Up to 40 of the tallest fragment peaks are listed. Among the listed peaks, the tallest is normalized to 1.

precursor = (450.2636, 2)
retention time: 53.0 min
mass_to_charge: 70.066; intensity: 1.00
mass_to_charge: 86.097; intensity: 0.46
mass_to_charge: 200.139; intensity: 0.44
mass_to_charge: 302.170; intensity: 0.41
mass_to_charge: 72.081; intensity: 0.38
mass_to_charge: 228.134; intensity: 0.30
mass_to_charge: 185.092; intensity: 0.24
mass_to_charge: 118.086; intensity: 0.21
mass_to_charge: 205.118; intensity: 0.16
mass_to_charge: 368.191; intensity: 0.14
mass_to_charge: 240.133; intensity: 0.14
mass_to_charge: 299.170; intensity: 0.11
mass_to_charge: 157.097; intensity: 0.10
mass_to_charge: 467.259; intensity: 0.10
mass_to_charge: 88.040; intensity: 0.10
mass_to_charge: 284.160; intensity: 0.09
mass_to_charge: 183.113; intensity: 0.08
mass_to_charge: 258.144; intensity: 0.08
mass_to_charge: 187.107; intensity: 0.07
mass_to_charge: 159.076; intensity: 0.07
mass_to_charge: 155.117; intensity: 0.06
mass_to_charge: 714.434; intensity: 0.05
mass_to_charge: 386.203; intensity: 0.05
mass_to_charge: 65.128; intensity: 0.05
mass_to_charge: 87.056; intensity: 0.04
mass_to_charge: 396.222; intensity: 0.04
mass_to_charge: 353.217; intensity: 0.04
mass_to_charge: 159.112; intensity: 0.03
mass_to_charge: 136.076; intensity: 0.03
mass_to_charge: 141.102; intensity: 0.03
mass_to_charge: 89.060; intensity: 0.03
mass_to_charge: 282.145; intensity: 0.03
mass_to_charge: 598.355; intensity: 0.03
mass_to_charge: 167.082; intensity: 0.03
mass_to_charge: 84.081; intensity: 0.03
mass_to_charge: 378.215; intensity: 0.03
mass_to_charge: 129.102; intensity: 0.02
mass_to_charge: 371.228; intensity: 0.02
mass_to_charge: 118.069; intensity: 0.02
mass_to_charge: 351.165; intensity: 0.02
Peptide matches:
#1 NLASVLPSV	99%
Mods: none
Calculated monoisotopic mass: 898.5124 Da
Intensity explained: 88%
From protein: Ribonucleoprotein PTB-binding 2 (RAVER2, Q9HCJ3)
Location: 586-594
Organism: Homo sapiens
Neutral mass: 898.513 Da
Labelled peaks: {"immonium P": 70.066, "immonium V": 72.081, "immonium L/I": 86.097, "a1": 87.056, "y1": 118.086, "int PS-CO": 157.097, "int AS": 159.076, "int PS-H2O": 167.082, "int PS": 185.092, "y2-H2O": 187.107, "a2": 200.139, "y2": 205.118, "b2": 228.134, "int ASV-H2O": 240.133, "int ASV": 258.144, "b3-NH3": 282.145, "y3-H2O": 284.160, "b3": 299.170, "y3": 302.170, "b4-H2O": 368.191, "int LASV": 371.228, "b4": 386.203, "b5-H2O": 467.259, "b6": 598.355}

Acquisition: The sample comes from Homo sapiens. Sample conditions: material: kidney tumour tissue; clinical group: renal cell carcinoma; extract: HLA class I immunopeptides (W6/32 immunoprecipitation); fraction: 6. These are peptides measured without any protease digest. Instrument used: Q Exactive HF.